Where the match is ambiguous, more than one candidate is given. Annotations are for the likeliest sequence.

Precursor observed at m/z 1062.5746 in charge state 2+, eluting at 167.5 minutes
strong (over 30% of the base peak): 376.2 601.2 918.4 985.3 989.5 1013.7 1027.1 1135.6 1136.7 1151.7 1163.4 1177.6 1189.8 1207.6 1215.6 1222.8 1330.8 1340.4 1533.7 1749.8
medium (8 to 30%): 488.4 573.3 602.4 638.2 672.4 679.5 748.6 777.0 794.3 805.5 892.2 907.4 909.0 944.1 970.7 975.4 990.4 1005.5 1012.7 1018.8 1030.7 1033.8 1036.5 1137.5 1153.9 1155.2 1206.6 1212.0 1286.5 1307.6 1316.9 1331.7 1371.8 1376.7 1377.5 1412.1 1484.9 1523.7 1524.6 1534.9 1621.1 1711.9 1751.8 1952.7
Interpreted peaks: 376.2 = y1, 794.3 = y5, 907.4 = y6, 1135.6 = y8, 1206.6 = y9, 1376.7 = y11, 1523.7 = y12, 488.4 = b3, 601.2 = b4, 748.6 = b5, 805.5 = b6, 918.4 = b7, 989.5 = b8, 1330.8 = b11, 573.3 = a4, 602.4 = b4 13C, 990.4 = b8 13C, 1136.7 = y8 13C, 1331.7 = b11 13C
Top hit: (tmt)-GNSIFGLAPMLSDTDK(tmt) (0.99)
Chemical formula: C88[13C]8H156N20[15N]2O29S; Calculated mass: 2123.1338 Da; Intensity explained: 33%; Backbone bonds with an ion: 9 of 15; Source protein: Alkaline phosphatase, tissue-nonspecific isozyme (ALPL, P05186); Species: Homo sapiens; Precursor neutral mass: 2123.135 Da

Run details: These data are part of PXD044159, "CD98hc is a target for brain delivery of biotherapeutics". Taxonomy: Homo sapiens. Enzyme used for proteolysis: trypsin. Mass spectrometer: Orbitrap Fusion. Fragmentation method: CID. MS2 resolution: low (0.5 m/z tolerance).